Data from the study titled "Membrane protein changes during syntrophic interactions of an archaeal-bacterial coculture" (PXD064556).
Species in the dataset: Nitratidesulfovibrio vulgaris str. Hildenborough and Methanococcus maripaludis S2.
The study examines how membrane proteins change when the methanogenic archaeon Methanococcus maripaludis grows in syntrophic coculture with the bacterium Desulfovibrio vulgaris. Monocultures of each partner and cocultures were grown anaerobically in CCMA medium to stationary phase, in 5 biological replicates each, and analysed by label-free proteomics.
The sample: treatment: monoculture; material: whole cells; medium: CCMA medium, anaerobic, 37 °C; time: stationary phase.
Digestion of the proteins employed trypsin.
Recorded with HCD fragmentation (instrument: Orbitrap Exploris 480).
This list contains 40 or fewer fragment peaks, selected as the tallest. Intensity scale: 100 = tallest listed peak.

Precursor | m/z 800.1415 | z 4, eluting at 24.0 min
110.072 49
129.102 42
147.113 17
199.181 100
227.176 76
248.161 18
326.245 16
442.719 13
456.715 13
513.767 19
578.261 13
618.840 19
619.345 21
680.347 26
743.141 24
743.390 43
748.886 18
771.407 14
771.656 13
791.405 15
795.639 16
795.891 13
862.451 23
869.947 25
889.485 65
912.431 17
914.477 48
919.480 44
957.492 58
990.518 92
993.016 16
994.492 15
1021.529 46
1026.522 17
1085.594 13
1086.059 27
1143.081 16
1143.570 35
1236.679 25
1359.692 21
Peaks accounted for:
ion	m/z
y1	147.11
y20(2+)	1143.57
b8	912.43
b8(2+)	456.72
b10(2+)	578.26
y1-H2O	129.10
precursor-H2O(4+)	795.64
precursor-NH3(4+)	795.89
imm. H	110.07
Rank 1: SKHMADEINEGFVEIHPEDAKNM[+15.9949]GIKNK
Estimated confidence: 60%
Competing matches: other (confidence 40%)
Precursor neutral mass: 3196.537 Da